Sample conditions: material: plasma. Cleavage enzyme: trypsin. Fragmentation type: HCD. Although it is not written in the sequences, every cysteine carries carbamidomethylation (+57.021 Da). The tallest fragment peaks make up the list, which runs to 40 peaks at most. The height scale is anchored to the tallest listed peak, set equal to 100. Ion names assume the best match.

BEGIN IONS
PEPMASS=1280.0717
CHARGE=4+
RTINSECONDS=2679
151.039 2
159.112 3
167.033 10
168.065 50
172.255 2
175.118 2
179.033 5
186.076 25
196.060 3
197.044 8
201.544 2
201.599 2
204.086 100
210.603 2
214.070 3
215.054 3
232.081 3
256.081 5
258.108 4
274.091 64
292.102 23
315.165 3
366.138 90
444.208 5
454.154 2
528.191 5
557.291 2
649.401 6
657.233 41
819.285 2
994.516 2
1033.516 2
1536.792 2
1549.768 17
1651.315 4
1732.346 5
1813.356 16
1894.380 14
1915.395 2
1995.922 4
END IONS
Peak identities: 175.12: y1, 649.40: y5, 994.52: y8, 315.17: b3, 444.21: b4, 557.29: b5, 159.11: a2, 168.07: oxonium HexNAc-2H2O, 186.08: oxonium HexNAc-H2O, 204.09: oxonium HexNAc, 274.09: oxonium NeuAc-H2O, 292.10: oxonium NeuAc, 366.14: oxonium HexHexNAc, 528.19: oxonium Hex2HexNAc, 657.23: oxonium HexHexNAcNeuAc, 1033.52: Y1(3+), 1549.77: Y1(2+), 1651.32: Y2(2+), 1732.35: Y3(2+), 1813.36: Y4(2+), 1894.38: Y5(2+), 258.11: internal-QE
Peptide: SVQEIQATFFYFTPNKTEDTIFLR carrying about 2222 Da of N-glycan of unsettled composition (prob. 0.90)
Neutral mass: 5116.258 Da